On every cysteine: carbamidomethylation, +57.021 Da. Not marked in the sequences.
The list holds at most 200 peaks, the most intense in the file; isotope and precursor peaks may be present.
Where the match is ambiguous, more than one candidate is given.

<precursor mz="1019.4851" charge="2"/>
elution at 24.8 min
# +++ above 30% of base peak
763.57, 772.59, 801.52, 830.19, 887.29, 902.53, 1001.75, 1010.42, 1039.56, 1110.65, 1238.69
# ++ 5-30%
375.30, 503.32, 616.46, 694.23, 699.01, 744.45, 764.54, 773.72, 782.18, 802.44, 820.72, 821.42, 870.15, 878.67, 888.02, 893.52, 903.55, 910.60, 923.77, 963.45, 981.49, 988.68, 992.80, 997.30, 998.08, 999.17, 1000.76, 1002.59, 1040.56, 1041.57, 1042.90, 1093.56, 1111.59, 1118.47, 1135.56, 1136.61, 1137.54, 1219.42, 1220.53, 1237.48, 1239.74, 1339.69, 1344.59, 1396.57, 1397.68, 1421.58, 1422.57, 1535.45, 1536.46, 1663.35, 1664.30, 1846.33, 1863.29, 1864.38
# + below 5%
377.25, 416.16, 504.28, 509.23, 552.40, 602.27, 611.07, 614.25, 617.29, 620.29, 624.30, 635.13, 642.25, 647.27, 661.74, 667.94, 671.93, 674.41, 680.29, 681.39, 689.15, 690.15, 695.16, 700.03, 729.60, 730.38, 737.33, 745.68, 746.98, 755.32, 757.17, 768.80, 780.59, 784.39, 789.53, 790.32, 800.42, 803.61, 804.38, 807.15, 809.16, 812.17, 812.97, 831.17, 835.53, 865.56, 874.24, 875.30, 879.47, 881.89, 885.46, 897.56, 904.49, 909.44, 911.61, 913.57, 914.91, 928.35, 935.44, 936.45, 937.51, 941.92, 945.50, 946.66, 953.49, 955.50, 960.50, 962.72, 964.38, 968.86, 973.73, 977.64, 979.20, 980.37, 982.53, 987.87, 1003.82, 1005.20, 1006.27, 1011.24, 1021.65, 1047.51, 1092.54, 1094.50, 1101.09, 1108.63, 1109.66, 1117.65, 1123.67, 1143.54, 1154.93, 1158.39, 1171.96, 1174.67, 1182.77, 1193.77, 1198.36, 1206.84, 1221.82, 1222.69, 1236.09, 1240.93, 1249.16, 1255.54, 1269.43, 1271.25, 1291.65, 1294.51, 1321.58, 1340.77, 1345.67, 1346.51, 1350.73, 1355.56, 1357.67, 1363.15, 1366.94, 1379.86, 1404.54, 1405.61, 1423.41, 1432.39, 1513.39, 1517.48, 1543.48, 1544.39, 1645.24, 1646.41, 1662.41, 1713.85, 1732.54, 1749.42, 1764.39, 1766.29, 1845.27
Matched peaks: 375.30 y3; 503.32 y4; 614.25 a5; 616.46 y5; 617.29 y5 isotope; 624.30 b5-H2O; 642.25 b5; 699.01 y13^2; 744.45 y6; 763.57 y14-H2O^2; 772.59 y14^2; 800.42 b7; 801.52 y7; 802.44 y7 isotope; 830.19 y15^2; 878.67 y16-H2O^2; 885.46 y8-NH3; 887.29 y16^2; 902.53 y8; 903.55 y8 isotope; 928.35 b8; 981.49 b9-H2O; 982.53 b9-H2O isotope; 1010.42 prec-H2O^2; 1039.56 y9; 1040.56 y9 isotope; 1093.56 y10-NH3; 1094.50 y10-NH3 isotope; 1110.65 y10; 1111.59 y10 isotope; 1118.47 b10-H2O; 1136.61 b10; 1137.54 b10 isotope; 1237.48 b11; 1238.69 y11; 1239.74 y11 isotope; 1294.51 b12; 1339.69 y12; 1340.77 y12 isotope; 1396.57 y13; 1397.68 y13 isotope; 1422.57 b13; 1423.41 b13 isotope
Candidate: TYN[+0.9840]DFGTQAHTGQLQSIR
Confidence: high, 95%
Modifications: deamidation on N3
Theoretical neutral mass: 2036.9552 Da
Share of listed intensity explained: 52%
Backbone bonds with an ion: 14 of 17
From protein: Beta-crystallin A2 (Cryba2, F7ET28)
Residues: 176-193
Taxon: Rattus norvegicus

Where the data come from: The sample was sourced from Rattus norvegicus. Digested with trypsin. Analysis was carried out on LTQ Orbitrap Velos. The fragment scans are low resolution (about ±0.5 m/z).